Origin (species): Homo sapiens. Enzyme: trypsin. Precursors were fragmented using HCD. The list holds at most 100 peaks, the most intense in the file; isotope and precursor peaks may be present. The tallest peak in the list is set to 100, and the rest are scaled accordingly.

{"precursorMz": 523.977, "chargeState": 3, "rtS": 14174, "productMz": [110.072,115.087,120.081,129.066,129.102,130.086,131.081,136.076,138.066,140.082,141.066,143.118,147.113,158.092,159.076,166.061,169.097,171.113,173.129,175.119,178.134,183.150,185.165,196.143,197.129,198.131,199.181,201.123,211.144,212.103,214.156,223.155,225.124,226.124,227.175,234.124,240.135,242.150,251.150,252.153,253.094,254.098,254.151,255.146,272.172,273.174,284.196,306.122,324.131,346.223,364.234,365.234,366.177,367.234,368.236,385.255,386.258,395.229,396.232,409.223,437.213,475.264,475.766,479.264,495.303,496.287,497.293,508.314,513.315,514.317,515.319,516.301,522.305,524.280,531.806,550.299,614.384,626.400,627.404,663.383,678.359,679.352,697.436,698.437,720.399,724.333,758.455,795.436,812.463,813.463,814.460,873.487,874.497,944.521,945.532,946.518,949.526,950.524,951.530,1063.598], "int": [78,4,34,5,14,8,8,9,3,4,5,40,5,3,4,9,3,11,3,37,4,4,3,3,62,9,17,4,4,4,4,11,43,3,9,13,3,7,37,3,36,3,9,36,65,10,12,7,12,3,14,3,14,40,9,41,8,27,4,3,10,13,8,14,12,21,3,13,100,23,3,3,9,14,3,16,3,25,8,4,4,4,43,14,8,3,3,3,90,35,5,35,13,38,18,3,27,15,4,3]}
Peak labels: 175.119 -> y1 +R, 272.172 -> y2 +P, 385.255 -> y3 +I, 513.315 -> y4 +Q, 626.400 -> y5 +I, 697.436 -> y6 +A, 812.463 -> y7 +D, 949.526 -> y8 +H, 475.264 -> y8²⁺, 531.806 -> y9²⁺ +L, 225.124 -> b2 +[-17.0265]-QL, 395.229 -> b4 +GL, 508.314 -> b5 +L, 758.455 -> b7 +LH, 873.487 -> b8 +D, 944.521 -> b9 +A, 158.092 -> y1-NH3, 255.146 -> y2-NH3, 495.303 -> y4-H2O, 496.287 -> y4-NH3, 795.436 -> y7-NH3, 197.129 -> a2, 254.151 -> a3, 367.234 -> a4, 143.118 -> internal-LG-CO, 171.113 -> internal-LG, 183.150 -> internal-IP-CO, 199.181 -> internal-LL-CO, 211.144 -> internal-IP, 214.156 -> internal-IQ-CO, 223.155 -> internal-LH-CO, 227.175 -> internal-LL, 242.150 -> internal-IQ, 251.150 -> internal-LH, 253.094 -> internal-HD, 284.196 -> internal-LGL, 324.131 -> internal-HDA, 364.234 -> internal-LLH, 366.177 -> internal-LHD, 437.213 -> internal-LHDA, 479.264 -> internal-LLHD, 110.072 -> imm. H, 198.131 -> a2 iso1, 252.153 -> internal-LH iso1, 254.098 -> internal-HD iso1, 273.174 -> y2 iso1, 365.234 -> internal-LLH iso1, 368.236 -> a4 iso1, 386.258 -> y3 iso1, 396.232 -> b4 iso1, 475.766 -> y8²⁺ iso1, 497.293 -> y4-NH3 iso1, 514.317 -> y4 iso1, 515.319 -> y4 iso2, 627.404 -> y5 iso1, 698.437 -> y6 iso1, 813.463 -> y7 iso1, 814.460 -> y7 iso2, 874.497 -> b8 iso1, 945.532 -> b9 iso1, 950.524 -> y8 iso1, 951.530 -> y8 iso2
Match: [-17.0265]-QLGLLLHDAIQIPR 99%
Mods: cyclisation to pyroglutamate on the N-terminus; Formula: C72H120N20O19; Matched intensity: 85%; Protein: Utrophin (UTRN, P46939); Species: Homo sapiens; Order not shown by the fragments: Q1-L2, G3-L4